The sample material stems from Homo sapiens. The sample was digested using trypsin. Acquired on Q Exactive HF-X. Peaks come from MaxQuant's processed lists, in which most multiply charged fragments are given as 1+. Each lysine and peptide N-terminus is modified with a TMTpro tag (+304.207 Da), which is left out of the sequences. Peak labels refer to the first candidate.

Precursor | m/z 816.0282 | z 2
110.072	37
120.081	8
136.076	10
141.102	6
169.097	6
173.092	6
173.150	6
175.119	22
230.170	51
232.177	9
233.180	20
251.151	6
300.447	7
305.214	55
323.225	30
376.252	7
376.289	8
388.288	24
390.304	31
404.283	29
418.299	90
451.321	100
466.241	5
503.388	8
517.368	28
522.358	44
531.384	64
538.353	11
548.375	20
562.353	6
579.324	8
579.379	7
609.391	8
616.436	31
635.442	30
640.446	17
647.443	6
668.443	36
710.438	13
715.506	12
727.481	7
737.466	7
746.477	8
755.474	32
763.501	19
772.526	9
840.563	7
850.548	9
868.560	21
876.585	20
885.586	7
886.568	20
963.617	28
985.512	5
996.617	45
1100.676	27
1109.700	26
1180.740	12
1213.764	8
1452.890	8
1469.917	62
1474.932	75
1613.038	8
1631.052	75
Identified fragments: y1 (451.321); y2 (522.358); y3 (635.442); y4 (763.501); y5 (876.585); y6 (963.617); y7 (1100.676); y8 (1213.764); b1 (418.299); b2 (531.384); b3 (668.443); b4 (755.474); b5 (868.560); b6 (996.617); b7 (1109.700); b8 (1180.740); y4-NH3 (746.477); b4-H2O (737.466); b5-H2O (850.548); a1 (390.304); a2 (503.388); a3 (640.446); a4 (727.481); a5 (840.563); p (1631.052); internal LH (251.151); internal HSLQ (466.241); H immonium (110.072); tag ion (305.214)
Match: LLHSLQIAK
Probability: 99%
PTMs: only the fixed ones
Calculated mass: 1630.0427 Da
Precursor mass error: -0.5 ppm
Explained intensity: 60%
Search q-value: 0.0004
Species: Homo sapiens
Precursor neutral mass: 1630.042 Da
Order taken from the database: none